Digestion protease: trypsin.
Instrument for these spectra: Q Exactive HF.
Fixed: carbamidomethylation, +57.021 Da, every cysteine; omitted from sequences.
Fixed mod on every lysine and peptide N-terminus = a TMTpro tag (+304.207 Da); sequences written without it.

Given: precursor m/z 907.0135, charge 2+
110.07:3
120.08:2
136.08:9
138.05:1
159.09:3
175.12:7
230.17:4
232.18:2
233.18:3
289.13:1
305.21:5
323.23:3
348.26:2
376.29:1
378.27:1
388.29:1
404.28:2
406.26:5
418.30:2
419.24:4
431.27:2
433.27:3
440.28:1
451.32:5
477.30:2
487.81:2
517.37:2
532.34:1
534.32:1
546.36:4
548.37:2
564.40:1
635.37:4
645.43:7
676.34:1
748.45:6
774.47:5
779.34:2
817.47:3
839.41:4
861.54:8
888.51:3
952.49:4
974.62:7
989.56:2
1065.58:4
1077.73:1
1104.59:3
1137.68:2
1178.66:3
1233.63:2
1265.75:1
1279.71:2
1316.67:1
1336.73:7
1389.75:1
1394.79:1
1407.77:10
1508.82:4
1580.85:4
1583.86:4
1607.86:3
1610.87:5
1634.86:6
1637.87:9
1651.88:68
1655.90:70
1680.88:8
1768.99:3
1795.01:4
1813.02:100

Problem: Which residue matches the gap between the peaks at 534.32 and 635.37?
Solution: The difference is 101.05, which corresponds to threonine (T), residue mass 101.05.

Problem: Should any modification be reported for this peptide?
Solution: No, nothing to report.

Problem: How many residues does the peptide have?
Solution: 13 residues long.

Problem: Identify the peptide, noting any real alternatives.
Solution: TAGTLLLYQELMR (99%)

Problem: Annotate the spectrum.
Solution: immonium Y (136.08), y1 (175.12), y2-NH3 (289.13), whole tag (305.21), a1 (378.27), b1 (406.26), y3 (419.24), b2 (477.30), b3 (534.32), b4 (635.37), y5 (676.34), b5 (748.45), y6 (839.41), b6 (861.54), y7 (952.49), b7 (974.62), y8 (1065.58), b8 (1137.68), y9 (1178.66), b9 (1265.75), y10 (1279.71), y11 (1336.73), y12-H2O (1389.75), b10 (1394.79), y12 (1407.77), prec (1813.02)

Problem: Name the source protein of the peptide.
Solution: Serine/threonine-protein kinase TBK1 (Tbk1, D4A7D3), residues 428 to 440.

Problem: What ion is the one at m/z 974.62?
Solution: You are looking at b7 at m/z 974.62, which corresponds to the first 7 residues (TAGTLLL), charge 1+.